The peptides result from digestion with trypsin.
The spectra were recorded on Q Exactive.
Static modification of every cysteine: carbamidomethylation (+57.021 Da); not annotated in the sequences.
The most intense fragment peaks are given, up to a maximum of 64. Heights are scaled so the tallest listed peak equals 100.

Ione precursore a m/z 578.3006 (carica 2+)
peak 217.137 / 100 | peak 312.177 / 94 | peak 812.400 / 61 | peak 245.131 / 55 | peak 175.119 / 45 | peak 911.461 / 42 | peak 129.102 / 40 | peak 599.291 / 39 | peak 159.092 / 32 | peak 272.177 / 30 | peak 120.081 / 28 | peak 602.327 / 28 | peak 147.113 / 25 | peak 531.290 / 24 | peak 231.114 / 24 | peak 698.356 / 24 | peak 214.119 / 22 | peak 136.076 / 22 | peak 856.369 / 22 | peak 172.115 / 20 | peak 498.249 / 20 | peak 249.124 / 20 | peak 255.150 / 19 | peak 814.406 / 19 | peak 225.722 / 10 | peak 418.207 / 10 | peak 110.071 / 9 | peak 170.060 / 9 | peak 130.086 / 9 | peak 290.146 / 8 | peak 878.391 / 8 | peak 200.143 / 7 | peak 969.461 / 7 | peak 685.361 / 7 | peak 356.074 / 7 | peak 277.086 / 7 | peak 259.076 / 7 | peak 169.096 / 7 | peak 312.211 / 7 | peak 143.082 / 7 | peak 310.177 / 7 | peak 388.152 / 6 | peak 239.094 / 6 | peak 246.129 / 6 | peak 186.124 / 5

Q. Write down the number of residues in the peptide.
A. Number of residues: 10.

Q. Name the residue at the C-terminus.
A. The residue is arginine (R).

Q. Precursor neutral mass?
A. The neutral mass is 1154.587 Da, from (m/z − 1.00728) × 2.

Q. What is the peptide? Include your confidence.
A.
1) MLVNVTADHR (confidence 0.99)

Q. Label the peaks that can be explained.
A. 110.07 (immonium H); 175.12 (y1); 186.12 (int(VN-CO)); 214.12 (int(VN)); 217.14 (a2); 245.13 (b2); 312.18 (y2); 599.29 (y5); 698.36 (y6); 812.40 (y7); 911.46 (y8)

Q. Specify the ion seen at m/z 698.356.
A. Peak at m/z 698.356, assigned y6: the last 6 residues (VTADHR), charge 1+.

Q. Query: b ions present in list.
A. b2.